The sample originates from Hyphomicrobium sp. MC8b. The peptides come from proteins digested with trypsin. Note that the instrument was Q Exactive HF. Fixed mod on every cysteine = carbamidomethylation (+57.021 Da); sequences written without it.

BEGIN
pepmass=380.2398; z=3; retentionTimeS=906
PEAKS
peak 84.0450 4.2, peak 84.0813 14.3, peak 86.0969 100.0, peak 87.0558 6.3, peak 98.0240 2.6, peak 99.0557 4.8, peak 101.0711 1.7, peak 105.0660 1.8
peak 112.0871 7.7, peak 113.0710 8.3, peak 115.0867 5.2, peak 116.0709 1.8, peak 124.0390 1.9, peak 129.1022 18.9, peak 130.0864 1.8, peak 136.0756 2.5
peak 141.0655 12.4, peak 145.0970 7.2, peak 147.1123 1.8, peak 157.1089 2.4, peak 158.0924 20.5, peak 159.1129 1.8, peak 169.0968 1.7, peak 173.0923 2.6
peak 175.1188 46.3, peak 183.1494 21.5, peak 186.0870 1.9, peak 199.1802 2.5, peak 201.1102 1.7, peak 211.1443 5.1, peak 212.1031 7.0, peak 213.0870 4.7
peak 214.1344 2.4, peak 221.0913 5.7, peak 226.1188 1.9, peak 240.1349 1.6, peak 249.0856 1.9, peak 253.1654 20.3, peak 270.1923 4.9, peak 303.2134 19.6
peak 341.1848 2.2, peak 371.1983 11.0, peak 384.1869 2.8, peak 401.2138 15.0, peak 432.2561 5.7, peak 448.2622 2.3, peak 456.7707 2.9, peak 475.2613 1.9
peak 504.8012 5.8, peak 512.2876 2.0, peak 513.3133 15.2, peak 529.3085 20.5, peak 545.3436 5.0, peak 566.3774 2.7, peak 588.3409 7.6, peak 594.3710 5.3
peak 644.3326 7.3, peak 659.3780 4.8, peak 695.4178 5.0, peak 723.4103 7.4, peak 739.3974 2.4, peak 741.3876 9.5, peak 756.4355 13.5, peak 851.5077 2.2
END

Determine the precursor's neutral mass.
Using (m/z − 1.00728) × 3, the mass is 1137.698 Da.

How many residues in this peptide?
Number of residues: 9.

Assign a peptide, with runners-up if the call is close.
ILRPNIEKR
Certainty: 99%

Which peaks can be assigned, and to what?
84.0450 -> immonium E-H2O, 84.0813 -> immonium K-NH3, 86.0969 -> immonium L/I, 87.0558 -> immonium N, 112.0871 -> immonium R-NH3, 157.1089 -> y1-H2O, 158.0924 -> y1-NH3, 175.1188 -> y1, 199.1802 -> a2, 212.1031 -> internal-PN, 270.1923 -> internal-LR, 303.2134 -> y2, 432.2561 -> y3, 448.2622 -> y7-NH3 2+, 456.7707 -> y7 2+, 504.8012 -> y8-NH3 2+, 513.3133 -> y8 2+, 545.3436 -> y4, 566.3774 -> a5, 594.3710 -> b5, 659.3780 -> y5, 756.4355 -> y6
Likely interfering peptide: NAPLPDKPER, 3+, precursor 379.54. Ions: 186.0870 -> b2, 401.2138 -> y3, 529.3085 -> y4, 644.3326 -> y5, 741.3876 -> y6